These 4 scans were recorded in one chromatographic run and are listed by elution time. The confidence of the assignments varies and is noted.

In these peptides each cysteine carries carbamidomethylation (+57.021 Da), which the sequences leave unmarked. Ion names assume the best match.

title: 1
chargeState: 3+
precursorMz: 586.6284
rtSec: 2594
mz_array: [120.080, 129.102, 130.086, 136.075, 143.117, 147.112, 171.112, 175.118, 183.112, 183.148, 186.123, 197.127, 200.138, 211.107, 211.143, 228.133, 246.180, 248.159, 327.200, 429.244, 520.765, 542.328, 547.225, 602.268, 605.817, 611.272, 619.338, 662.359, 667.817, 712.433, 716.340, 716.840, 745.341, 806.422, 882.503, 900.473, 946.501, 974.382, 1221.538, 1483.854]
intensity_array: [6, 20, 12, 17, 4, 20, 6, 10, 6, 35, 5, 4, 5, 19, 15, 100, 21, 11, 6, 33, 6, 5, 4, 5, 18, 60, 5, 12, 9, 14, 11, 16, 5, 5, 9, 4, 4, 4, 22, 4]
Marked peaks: 147.11 -> y1 +K; 248.16 -> y2 +T; 619.34 -> y5 +KNE; 1221.54 -> y10; 611.27 -> y10^2; 667.82 -> y11^2 +L; 716.34 -> y12^2 +P; 228.13 -> b2 +IN; 327.20 -> b3 +V; 129.10 -> y1-18; 130.09 -> y1-17; 602.27 -> y10-18^2; 211.11 -> b2-17; 200.14 -> a2; 183.15 -> int(PL-28); 197.13 -> int(VP); 211.14 -> int(PL); 716.84 -> y12^2 iso1
Assignment: INVPLPTDECKNETK, 98%
Explained intensity: 65%
Protein's organism: Saccharomyces cerevisiae

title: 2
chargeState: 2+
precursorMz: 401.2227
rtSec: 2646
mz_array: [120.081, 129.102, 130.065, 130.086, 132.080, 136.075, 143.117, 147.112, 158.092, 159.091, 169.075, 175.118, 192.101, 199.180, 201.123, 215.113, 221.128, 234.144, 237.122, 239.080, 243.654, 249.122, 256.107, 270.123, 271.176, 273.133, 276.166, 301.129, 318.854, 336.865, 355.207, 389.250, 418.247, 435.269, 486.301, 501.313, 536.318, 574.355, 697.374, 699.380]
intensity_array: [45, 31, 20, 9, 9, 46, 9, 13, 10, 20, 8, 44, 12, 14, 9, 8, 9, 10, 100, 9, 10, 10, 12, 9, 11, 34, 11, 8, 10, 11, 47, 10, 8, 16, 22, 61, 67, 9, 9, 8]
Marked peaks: no ion series assigned
Assignment: unassigned

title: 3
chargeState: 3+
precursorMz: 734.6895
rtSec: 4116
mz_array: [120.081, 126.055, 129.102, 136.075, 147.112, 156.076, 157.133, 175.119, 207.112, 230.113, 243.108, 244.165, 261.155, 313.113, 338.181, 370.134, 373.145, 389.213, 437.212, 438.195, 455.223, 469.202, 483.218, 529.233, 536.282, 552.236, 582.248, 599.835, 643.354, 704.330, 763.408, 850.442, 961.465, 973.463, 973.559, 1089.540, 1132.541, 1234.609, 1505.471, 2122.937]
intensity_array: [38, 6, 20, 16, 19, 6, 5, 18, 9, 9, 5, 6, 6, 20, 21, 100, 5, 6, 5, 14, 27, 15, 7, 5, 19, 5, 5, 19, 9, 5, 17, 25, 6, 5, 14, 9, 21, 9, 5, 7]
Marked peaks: no ion series assigned
Assignment: no peptide assigned

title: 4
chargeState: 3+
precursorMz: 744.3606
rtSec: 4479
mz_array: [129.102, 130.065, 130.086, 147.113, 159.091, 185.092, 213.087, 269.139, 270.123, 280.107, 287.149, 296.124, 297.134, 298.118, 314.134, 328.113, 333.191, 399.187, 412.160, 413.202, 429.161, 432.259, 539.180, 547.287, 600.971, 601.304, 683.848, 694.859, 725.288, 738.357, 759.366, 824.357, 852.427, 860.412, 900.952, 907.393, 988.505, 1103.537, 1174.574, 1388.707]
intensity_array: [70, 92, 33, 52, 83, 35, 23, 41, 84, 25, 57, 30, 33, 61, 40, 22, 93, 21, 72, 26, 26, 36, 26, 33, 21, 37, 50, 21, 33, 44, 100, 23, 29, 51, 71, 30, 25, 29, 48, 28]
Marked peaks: no ion series assigned
Assignment: unknown

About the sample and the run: Source species: Saccharomyces cerevisiae. Conditions of this sample: strain: BY4742 derivative; material: purified oligosaccharyltransferase complex; genotype: OST3 complex only (ost6 deletion, OST3 overexpression, OST4-1D4 tag); extract: tryptic peptides, EndoH deglycosylated. Protease: trypsin. Fragmentation by HCD; spectra measured on Q Exactive.